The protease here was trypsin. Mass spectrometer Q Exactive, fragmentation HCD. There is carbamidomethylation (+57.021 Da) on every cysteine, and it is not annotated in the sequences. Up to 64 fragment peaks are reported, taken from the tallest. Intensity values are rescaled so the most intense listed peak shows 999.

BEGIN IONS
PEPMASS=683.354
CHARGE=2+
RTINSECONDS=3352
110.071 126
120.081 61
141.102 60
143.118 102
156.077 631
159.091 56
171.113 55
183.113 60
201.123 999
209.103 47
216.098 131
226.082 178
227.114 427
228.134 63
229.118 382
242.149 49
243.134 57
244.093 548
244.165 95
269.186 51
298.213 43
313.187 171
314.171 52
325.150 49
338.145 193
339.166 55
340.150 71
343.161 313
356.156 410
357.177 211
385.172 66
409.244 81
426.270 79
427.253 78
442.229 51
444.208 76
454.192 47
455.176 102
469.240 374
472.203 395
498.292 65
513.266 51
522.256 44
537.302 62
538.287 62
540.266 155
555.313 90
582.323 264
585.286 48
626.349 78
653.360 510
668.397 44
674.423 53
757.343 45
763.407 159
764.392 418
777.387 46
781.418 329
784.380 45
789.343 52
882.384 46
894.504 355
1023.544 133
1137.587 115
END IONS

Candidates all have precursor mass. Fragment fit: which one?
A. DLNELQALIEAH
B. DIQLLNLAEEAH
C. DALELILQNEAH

Answer: A

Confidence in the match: confident
Fragment ions: 201.123 -> a2, 156.077 -> y1, 244.093 -> internal NE, 653.360 -> y6, 227.114 -> y2, 764.392 -> y7-NH3, 356.156 -> y3, 472.203 -> b4, 229.118 -> b2, 469.240 -> y4, 894.504 -> y8, 781.418 -> y7, 343.161 -> b3, 582.323 -> y5, 357.177 -> internal LNE, 338.145 -> y3-H2O, 226.082 -> internal NE-H2O, 313.187 -> internal LQA, 763.407 -> y7-H2O, 1023.544 -> y9, 216.098 -> internal NE-CO, 110.071 -> imm(H), 1137.587 -> y10, 455.176 -> b4-NH3, 426.270 -> internal LQAL, 427.253 -> internal ALIE, 444.208 -> a4, 228.134 -> internal LN, 243.134 -> internal EL, 339.166 -> internal LNE-H2O, 314.171 -> internal IEA, 442.229 -> internal ELQA, 242.149 -> internal LQ, 325.150 -> b3-H2O, 585.286 -> b5, 209.103 -> y2-H2O, 454.192 -> b4-H2O, 784.380 -> b7, 298.213 -> internal ALI